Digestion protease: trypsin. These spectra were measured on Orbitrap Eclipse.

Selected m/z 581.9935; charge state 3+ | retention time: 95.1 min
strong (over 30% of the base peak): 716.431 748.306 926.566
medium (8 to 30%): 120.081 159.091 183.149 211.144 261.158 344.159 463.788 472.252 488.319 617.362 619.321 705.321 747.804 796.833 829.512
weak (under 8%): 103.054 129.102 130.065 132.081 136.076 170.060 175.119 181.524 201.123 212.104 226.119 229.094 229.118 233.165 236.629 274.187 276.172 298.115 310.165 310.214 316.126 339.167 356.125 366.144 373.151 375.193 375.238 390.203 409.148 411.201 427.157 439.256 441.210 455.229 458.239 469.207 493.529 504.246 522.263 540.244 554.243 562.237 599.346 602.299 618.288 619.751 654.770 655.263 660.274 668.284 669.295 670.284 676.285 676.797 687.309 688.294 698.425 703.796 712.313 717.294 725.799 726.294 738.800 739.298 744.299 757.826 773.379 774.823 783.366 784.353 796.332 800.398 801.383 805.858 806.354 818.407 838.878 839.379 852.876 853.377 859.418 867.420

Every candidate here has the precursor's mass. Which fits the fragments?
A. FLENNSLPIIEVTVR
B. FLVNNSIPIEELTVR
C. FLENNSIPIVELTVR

C fits best. b and y ions matched: 13 for A, 6 for B and 15 for C.

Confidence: 0.99
Explained peaks:
120.081  F immonium
175.119  y1
183.149  int(IP-CO)
201.123  int(SI)
211.144  int(IP)
229.094  int(NN)
229.118  int(VE)
233.165  a2
261.158  b2
274.187  y2
298.115  int(NNS-H2O)
310.214  int(PIV)
316.126  int(NNS)
375.238  y3
390.203  b3
439.256  int(PIVE)
463.788  y8 2+
488.319  y4
504.246  b4
599.346  y5-H2O
617.362  y5
618.288  b5
687.309  b6-H2O
688.294  b6-NH3
698.425  y6-H2O
705.321  b6
716.431  y6
800.398  b7-H2O
801.383  b7-NH3
818.407  b7
829.512  y7
926.566  y8